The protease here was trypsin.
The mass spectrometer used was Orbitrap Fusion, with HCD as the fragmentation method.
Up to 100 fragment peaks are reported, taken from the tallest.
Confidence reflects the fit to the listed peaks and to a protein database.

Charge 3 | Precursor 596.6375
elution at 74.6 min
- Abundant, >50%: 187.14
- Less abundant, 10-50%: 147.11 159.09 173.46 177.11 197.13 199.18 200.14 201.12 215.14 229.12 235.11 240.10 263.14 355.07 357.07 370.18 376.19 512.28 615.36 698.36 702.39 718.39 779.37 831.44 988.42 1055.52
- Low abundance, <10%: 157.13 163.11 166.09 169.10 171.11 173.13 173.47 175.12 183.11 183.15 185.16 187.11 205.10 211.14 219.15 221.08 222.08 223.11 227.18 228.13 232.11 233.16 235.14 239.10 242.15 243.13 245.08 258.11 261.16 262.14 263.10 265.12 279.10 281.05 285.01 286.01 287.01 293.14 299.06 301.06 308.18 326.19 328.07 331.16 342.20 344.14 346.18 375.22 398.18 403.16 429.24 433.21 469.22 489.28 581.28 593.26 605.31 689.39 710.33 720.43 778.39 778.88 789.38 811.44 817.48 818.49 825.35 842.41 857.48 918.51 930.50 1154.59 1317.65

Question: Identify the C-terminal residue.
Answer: That is lysine (K).

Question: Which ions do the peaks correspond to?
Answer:
* 147.11 = y1
* 159.09 = imm W
* 187.14 = a2
* 197.13 = b2-H2O
* 215.14 = b2
* 262.14 = y2
* 344.14 = int VDE
* 375.22 = y3
* 512.28 = y4
* 698.36 = y5
* 778.39 = y12-H2O²⁺
* 778.88 = y12-NH3²⁺
* 811.44 = y6
* 1055.52 = y8
* 1154.59 = y9
* 1317.65 = y10

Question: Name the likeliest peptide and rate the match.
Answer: TIQQYVDEIWHLDK
Match confidence: near certain

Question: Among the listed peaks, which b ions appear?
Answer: b2.

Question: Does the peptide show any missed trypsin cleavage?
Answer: None were missed.